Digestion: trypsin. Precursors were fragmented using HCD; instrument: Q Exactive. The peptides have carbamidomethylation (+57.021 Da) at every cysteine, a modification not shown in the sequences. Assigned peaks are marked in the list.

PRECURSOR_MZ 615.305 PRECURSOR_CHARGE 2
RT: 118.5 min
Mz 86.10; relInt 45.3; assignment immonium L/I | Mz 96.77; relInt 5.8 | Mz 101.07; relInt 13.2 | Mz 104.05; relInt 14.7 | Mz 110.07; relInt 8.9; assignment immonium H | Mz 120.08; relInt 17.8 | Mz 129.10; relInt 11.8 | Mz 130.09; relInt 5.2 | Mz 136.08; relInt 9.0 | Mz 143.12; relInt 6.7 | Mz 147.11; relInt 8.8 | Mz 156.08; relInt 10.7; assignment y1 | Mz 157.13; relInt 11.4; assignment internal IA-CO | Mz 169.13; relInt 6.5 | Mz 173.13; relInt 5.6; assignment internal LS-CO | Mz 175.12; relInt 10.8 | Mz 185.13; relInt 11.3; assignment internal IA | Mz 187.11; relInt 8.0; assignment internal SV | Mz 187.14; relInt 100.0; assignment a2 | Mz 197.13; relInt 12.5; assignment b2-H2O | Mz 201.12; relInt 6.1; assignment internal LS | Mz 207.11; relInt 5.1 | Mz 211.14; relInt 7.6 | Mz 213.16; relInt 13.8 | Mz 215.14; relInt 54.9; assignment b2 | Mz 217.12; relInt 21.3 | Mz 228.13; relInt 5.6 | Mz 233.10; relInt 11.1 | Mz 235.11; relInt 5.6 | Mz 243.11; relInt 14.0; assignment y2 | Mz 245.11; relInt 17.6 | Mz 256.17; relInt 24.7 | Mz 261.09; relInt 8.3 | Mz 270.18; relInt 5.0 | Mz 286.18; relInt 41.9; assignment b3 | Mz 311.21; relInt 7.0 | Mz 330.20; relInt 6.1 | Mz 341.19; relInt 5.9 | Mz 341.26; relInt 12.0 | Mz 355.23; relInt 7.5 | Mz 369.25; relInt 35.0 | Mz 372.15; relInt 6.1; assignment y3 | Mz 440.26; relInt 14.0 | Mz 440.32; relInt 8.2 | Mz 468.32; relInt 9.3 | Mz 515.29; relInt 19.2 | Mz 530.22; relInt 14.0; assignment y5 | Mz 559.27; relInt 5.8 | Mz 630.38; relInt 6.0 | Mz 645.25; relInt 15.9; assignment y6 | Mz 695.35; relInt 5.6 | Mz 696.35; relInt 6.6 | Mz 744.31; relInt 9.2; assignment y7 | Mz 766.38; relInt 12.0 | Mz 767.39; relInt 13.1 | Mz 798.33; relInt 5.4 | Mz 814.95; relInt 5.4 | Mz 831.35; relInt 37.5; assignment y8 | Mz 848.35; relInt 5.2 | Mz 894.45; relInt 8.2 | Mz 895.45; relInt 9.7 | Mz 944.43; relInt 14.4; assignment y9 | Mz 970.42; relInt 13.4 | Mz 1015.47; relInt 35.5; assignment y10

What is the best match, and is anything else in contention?
1) TIALSVDSAESH (0.99)

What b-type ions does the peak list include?
b2 and b3.

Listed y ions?
y1, y2, y3, y5, y6, y7, y8, y9 and y10.

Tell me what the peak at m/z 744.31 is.
m/z 744.31, ion y7, the last 7 residues (VDSAESH), charge 1+.